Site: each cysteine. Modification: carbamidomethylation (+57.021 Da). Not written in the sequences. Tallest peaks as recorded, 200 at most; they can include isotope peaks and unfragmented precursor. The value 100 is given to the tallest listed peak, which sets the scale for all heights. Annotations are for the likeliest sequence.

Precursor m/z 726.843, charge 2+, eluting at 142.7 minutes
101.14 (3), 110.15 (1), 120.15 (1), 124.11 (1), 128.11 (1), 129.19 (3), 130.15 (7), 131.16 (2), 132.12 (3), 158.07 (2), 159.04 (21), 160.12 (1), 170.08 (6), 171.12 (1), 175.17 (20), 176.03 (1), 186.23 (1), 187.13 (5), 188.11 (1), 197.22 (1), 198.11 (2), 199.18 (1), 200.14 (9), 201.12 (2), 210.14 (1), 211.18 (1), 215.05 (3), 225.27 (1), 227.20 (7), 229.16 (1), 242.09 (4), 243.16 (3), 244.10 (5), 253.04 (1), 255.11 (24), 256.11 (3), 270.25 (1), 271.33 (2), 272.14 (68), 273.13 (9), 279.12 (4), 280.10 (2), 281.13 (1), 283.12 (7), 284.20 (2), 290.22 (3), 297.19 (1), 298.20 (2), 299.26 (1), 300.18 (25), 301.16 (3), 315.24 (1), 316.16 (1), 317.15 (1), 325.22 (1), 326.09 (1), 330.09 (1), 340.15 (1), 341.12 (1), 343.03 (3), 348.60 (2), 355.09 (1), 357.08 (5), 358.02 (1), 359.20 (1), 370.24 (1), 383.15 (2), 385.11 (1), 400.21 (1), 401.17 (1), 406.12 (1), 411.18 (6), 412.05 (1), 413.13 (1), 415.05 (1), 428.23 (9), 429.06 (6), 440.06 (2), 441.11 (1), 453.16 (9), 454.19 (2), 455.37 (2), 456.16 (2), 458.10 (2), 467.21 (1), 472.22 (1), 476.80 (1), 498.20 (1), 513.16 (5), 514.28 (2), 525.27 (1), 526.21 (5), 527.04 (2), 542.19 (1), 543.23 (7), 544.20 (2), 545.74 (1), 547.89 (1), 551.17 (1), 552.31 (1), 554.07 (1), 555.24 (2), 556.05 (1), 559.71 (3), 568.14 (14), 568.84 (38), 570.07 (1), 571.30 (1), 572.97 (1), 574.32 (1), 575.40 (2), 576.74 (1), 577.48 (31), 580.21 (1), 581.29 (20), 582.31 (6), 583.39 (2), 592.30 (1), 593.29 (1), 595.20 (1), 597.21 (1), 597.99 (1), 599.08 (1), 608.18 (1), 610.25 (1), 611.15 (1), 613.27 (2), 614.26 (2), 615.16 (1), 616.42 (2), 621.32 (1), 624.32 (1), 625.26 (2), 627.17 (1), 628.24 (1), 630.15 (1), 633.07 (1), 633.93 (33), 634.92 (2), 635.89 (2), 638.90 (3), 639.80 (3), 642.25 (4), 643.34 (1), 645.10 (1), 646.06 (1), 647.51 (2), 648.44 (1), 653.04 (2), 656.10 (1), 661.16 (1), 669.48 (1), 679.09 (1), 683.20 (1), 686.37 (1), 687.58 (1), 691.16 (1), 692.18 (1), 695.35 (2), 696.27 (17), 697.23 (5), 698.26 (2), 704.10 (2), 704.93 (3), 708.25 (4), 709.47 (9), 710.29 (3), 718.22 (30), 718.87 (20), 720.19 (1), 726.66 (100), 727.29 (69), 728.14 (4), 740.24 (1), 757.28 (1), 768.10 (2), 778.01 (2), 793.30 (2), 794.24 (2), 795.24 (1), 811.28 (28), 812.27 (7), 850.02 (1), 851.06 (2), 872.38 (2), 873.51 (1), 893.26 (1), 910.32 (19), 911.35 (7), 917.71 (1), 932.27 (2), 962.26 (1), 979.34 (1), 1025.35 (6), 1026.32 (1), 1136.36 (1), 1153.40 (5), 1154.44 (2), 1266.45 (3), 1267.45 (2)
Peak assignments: y1 (175.17), y2 (290.22), y3 (453.16), y4 (581.29), y5 (696.27), y6 (811.28), y7 (910.32), y8 (1025.35), y9 (1153.40), y9^2+ (577.48), y10^2+ (633.93), b2 (300.18), b3 (428.23), b4 (543.23), b5 (642.25), b6 (757.28), b7 (872.38), y1-NH3 (158.07), y6-H2O (793.30), b2-NH3 (283.12), b3-NH3 (411.18), b4-NH3 (526.21), b5-NH3 (625.26), a2 (272.14), a5 (614.26), precursor-H2O^2+ (718.22), b3-NH3 isotope (412.05), y3 isotope (454.19), b4-NH3 isotope (527.04), b4 isotope (544.20), y4 isotope (582.31), b5 isotope (643.34), y5 isotope (697.23), y6 isotope (812.27), b7 isotope (873.51), y7 isotope (911.35), y8 isotope (1026.32), y9 isotope (1154.44)
Possible peptides:
  WLQDVDDKYDR - 0.99
PTMs: none
Molecular formula: C64H93N17O22
Explained intensity: 40%
Bonds covered: 10 of 10
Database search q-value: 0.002
Organism: Mus musculus
Observed mass: 1451.671 Da
Cleavage: one end was not made by the enzyme
Order taken from the database: none

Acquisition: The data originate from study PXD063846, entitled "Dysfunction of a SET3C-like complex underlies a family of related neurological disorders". The sample derives from Mus musculus. Sample conditions: material: cells; treatment: bait: wild-type EGFP-ANKRD11. Enzymatic digestion was performed using trypsin. The data were collected using HCD fragmentation. Fragment m/z values are accurate only to about 0.5.